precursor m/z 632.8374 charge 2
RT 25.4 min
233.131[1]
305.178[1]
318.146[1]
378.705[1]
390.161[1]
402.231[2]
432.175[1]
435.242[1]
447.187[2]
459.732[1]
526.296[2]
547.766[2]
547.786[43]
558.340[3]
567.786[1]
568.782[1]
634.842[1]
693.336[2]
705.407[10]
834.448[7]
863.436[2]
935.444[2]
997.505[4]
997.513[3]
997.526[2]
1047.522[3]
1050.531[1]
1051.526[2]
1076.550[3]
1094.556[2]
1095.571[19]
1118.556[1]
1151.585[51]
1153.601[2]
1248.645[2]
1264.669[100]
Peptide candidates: {"IGPYEFRPSAK": "near certain"}
Formula: C59H89N15O16
Mass error: -0.7 ppm
Share of listed intensity explained: 84%
Cleavages seen: 10 of 10
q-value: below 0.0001
From protein: Two-component response regulator cenR (cenR, A0A0H3CEJ4)
Residues: 134-144
Observed mass: 1263.660 Da
Assignments:
| m/z | ion |
|---|---|
| 1264.669 | p |
| 1151.585 | y10 |
| 547.786 | y9++ |
| 705.407 | y6 |
| 834.448 | y7 |
| 1076.550 | y9-H2O |
| 997.513 | y8 |
| 1047.522 | b9 |
| 558.340 | y5 |
| 1094.556 | y9 |
| 402.231 | y4 |
| 863.436 | b7 |
| 447.187 | internal-GPYE |
| 693.336 | internal-PYEFR |
| 567.786 | y10-NH3++ |
| 318.146 | internal-GPY |
| 305.178 | y3 |
| 1118.556 | b10 |

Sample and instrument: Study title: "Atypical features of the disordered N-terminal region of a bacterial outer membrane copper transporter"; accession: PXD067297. Taxon: Caulobacter vibrioides NA1000. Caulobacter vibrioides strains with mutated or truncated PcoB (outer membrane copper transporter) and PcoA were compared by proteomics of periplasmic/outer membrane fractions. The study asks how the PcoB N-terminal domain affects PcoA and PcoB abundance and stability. The digesting enzyme was trypsin. For these measurements the instrument was timsTOF Pro.